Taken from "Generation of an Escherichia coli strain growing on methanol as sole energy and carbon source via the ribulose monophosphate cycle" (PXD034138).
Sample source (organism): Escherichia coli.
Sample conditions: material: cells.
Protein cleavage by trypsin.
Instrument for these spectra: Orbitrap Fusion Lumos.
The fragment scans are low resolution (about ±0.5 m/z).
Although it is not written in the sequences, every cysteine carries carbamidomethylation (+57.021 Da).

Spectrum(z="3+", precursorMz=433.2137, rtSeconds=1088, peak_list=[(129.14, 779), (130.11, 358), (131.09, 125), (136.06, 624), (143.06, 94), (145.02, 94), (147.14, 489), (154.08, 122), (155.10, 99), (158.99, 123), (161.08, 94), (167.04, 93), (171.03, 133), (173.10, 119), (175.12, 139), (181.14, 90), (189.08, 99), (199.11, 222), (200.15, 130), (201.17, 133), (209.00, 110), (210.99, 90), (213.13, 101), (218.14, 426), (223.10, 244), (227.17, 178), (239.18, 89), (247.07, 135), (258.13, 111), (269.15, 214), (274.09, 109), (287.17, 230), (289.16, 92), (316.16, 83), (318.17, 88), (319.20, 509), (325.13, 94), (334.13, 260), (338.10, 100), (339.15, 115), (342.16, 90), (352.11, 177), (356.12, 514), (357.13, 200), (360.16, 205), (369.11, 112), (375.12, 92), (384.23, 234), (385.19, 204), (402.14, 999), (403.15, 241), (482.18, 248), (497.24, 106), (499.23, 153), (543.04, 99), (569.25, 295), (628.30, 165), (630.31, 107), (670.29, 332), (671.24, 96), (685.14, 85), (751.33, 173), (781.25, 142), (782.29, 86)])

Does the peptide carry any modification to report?
No, nothing to report.

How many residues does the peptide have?
12 residues in total.

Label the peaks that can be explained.
y1 +K: 147.14
y2 +A: 218.14
y3 +T: 319.20
y5 +SY: 569.25
y6 +T: 670.29
b3 +KSA: 287.17
b4 +D: 402.14
b5 +P: 499.23
b6 +E: 628.30
y1-H2O: 129.14
b2-NH3: 199.11
b3-H2O: 269.15
b4-H2O: 384.23
b7-H2O^2: 356.12
y4 or b5-NH3: 482.18
imm. Y: 136.06
b4 M+1: 403.15
y6 M+1: 671.24

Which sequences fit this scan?
1) KSADPETSYTAK [99%]

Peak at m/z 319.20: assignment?
The peak at m/z 319.20 is the ion y3, which here means the last 3 residues (TAK), charge 1+.

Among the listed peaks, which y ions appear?
y1, y2, y3, y5 and y6.

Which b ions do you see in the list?
b3, b4, b5 and b6.